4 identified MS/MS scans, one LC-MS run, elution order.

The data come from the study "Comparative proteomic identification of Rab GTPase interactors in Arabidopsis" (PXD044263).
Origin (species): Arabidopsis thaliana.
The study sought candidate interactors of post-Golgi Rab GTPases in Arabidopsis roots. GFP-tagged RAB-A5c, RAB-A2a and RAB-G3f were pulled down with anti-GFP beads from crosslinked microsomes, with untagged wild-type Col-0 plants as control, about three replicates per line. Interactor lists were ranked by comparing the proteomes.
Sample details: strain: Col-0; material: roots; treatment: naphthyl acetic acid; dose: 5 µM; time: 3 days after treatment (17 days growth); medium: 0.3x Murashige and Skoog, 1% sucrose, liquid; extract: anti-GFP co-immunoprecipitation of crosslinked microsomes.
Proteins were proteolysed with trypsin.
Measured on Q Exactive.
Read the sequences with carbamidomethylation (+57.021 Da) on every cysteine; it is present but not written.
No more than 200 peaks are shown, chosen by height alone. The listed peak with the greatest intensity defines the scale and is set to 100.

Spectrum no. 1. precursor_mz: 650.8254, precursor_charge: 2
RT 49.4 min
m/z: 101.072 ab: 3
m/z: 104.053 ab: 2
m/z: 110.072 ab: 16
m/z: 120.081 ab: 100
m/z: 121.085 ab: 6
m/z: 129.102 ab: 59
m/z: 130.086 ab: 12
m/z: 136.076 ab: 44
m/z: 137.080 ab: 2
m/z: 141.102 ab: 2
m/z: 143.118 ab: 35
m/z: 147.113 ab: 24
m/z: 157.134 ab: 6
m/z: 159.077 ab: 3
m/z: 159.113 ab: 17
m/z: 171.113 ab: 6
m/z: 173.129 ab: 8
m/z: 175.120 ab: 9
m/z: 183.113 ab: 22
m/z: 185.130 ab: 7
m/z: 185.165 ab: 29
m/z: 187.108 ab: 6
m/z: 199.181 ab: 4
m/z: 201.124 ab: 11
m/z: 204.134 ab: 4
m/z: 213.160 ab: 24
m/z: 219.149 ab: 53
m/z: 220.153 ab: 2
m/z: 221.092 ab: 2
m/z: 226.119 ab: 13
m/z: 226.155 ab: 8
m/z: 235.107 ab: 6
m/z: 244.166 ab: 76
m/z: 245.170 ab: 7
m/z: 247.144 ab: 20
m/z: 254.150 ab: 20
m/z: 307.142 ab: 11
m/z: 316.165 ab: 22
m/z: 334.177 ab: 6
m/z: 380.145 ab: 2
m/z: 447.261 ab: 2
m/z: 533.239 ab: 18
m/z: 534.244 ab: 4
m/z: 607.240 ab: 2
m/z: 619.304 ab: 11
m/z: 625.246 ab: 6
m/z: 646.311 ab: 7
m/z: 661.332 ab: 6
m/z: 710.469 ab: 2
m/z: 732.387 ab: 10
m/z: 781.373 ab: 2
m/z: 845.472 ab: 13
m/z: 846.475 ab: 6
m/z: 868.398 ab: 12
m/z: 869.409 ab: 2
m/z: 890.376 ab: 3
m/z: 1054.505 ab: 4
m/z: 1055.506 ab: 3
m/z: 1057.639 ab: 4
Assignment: VFSVSGTTYDPK - confident, 99%
Mods: none | Calculated monoisotopic mass: 1299.6347 Da | Mass error: +1.2 ppm | Residues whose order the peaks leave open: V1-F2, G6-D10
Annotation:
147.113 y1
244.166 y2
781.373 y7
868.398 y8
1054.505 y10
247.144 b2
334.177 b3
129.102 y1-18
130.086 y1-17
226.155 y2-18
316.165 b3-18
219.149 a2
159.077 GT internal
159.113 SV-28 internal
187.108 SV internal
235.107 FS internal
380.145 TYD internal
120.081 imm(F)
136.076 imm(Y)
121.085 imm(F) iso1
137.080 imm(Y) iso1
220.153 a2 iso1
245.170 y2 iso1
1055.506 y10 iso1

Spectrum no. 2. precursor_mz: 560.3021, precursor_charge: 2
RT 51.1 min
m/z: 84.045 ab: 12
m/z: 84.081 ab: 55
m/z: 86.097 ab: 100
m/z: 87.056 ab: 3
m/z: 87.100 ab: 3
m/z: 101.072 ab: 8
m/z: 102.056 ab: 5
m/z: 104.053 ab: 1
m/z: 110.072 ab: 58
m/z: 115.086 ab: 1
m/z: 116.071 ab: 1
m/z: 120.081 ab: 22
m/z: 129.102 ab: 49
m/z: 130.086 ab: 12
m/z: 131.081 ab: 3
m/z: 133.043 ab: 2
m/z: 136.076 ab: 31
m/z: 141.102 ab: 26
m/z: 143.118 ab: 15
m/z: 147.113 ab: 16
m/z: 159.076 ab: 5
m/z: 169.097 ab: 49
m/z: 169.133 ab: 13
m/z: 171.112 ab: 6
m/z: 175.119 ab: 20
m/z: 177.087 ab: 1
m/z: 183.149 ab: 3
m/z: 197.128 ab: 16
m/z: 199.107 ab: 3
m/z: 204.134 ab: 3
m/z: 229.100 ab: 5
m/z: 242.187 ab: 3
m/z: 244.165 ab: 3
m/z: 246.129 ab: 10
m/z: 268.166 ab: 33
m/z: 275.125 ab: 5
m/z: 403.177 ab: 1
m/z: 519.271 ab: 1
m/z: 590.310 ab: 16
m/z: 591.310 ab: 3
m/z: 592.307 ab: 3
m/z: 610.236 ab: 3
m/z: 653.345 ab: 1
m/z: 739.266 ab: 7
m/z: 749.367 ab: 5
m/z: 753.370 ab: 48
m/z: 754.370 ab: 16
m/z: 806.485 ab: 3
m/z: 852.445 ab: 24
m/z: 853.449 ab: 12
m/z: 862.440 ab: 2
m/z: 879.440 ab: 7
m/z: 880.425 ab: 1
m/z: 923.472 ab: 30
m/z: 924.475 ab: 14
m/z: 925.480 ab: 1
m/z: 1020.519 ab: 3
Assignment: VPAVYAVNMR - confident, 99%
Mods: none | Calculated monoisotopic mass: 1118.5906 Da | Mass error: -0.9 ppm | Residues whose order the peaks leave open: V7-M9
Annotation:
175.119 y1
519.271 y4
590.310 y5
753.370 y6
852.445 y7
923.472 y8
1020.519 y9
197.128 b2
268.166 b3
403.177 y3-17
169.133 a2
87.056 imm(N)
104.053 imm(M)
136.076 imm(Y)
591.310 y5 iso1
754.370 y6 iso1
853.449 y7 iso1
924.475 y8 iso1
925.480 y8 iso2

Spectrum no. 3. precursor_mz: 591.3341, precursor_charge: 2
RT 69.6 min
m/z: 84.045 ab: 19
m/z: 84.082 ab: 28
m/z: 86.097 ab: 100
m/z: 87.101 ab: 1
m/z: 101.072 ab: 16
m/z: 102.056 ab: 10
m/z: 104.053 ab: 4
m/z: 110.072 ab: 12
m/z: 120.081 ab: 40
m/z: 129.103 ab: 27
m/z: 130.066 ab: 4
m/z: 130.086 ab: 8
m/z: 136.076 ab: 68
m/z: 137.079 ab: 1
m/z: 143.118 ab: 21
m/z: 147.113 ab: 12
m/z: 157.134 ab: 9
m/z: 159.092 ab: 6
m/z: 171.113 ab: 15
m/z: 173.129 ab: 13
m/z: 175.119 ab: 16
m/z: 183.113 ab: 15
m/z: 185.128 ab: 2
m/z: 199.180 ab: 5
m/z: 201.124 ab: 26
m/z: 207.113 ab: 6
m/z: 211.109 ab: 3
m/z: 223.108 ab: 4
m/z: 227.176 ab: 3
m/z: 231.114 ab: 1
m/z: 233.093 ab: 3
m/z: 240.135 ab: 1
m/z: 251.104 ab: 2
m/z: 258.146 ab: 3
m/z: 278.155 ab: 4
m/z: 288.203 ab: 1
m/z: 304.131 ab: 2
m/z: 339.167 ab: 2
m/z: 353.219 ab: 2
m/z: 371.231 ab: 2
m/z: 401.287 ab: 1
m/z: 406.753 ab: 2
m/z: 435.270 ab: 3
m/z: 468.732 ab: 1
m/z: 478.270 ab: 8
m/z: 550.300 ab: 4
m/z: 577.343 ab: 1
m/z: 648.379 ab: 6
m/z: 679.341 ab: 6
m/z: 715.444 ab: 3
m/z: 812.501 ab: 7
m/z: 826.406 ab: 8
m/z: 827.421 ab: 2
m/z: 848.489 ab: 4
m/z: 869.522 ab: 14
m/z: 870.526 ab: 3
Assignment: VAYSIAVSLMK - confident, 99%
Mods: none | Calculated monoisotopic mass: 1180.6526 Da | Mass error: +0.9 ppm | Residues whose order the peaks leave open: V1-A2, S4-I5, S8-L9
Annotation:
147.113 y1
278.155 y2
478.270 y4
577.343 y5
648.379 y6
848.489 y8
171.113 b2
129.103 y1-18
130.086 y1-17
143.118 a2
157.134 IA-28 internal
185.128 IA internal
223.108 YS-28 internal
233.093 YS-18 internal
240.135 AVS-18 internal
251.104 YS internal
258.146 AVS internal
84.082 imm(K-17)
86.097 imm(L/I)
104.053 imm(M)
136.076 imm(Y)
87.101 imm(L/I) iso1
137.079 imm(Y) iso1
Likely interfering peptide: LSLGPSNIILR [z=2] - y1 175.119, b2 201.124, y2 288.203, b4 371.231, y3 401.287, y6 715.444, y7 812.501, y8 869.522

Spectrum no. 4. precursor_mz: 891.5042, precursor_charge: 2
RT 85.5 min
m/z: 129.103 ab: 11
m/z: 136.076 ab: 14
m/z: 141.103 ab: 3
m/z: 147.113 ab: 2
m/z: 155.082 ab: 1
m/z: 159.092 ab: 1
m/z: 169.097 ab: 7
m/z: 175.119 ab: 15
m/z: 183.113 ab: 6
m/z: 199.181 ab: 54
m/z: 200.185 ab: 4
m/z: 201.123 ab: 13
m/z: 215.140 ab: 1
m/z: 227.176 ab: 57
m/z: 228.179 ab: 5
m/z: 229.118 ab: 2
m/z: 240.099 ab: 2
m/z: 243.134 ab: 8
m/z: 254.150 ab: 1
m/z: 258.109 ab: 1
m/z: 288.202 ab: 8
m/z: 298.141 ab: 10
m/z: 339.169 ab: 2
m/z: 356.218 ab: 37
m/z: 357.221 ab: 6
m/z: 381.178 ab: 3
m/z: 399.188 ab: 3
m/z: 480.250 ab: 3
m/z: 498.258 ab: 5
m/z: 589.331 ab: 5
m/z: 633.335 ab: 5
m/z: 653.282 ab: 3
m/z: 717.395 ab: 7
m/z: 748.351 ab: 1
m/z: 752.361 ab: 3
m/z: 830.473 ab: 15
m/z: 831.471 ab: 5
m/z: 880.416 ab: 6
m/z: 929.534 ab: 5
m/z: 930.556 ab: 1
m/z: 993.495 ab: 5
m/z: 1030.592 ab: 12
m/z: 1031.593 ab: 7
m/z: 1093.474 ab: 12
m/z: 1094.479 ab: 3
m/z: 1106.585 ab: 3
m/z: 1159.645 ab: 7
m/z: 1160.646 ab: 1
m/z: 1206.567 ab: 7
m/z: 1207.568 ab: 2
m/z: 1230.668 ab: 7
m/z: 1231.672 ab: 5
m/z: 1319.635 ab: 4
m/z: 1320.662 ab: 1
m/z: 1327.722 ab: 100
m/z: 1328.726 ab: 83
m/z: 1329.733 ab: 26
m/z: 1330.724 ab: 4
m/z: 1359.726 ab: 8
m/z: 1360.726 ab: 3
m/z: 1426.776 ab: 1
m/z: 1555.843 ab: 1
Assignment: LLEVPAETVIQATELR - confident, 99%
Mods: none | Calculated monoisotopic mass: 1780.9935 Da | Mass error: +0.2 ppm | Residues whose order the peaks leave open: A12-E14
Annotation:
175.119 y1
288.202 y2
589.331 y5
717.395 y6
830.473 y7
929.534 y8
1030.592 y9
1159.645 y10
1230.668 y11
1327.722 y12
1426.776 y13
1555.843 y14
227.176 b2
356.218 b3
199.181 a2
141.103 PA-28 internal
169.097 PA internal
183.113 TV-18 internal
201.123 TV internal
215.140 LE-28 internal
229.118 EV internal
243.134 LE internal
298.141 PAE internal
399.188 PAET internal
498.258 PAETV internal
200.185 a2 iso1
228.179 b2 iso1
357.221 b3 iso1
831.471 y7 iso1
1031.593 y9 iso1
1160.646 y10 iso1
1231.672 y11 iso1
1328.726 y12 iso1
1329.733 y12 iso2